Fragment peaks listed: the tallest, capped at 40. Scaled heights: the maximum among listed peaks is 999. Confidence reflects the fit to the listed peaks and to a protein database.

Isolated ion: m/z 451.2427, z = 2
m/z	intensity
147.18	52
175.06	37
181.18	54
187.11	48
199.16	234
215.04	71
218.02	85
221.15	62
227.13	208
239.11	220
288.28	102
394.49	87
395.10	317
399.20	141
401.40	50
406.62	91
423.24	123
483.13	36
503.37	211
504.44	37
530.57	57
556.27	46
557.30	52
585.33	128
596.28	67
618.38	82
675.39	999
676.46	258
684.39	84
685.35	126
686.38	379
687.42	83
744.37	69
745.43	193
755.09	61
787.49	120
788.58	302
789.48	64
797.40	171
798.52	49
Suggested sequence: none found

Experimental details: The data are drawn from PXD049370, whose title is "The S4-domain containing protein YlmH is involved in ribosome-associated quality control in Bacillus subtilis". The specimen is from Bacillus subtilis subsp. subtilis str. 168. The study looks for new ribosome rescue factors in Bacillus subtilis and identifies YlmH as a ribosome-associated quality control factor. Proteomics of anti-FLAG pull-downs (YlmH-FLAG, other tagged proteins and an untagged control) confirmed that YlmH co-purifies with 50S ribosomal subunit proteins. Experimental condition: strain: 168; material: cells; medium: LB; extract: anti-FLAG affinity pull-down, in-gel tryptic digest. Protease: trypsin. Tandem mass spectra were obtained on Q Exactive Plus. Fragment m/z values are accurate only to about 0.5.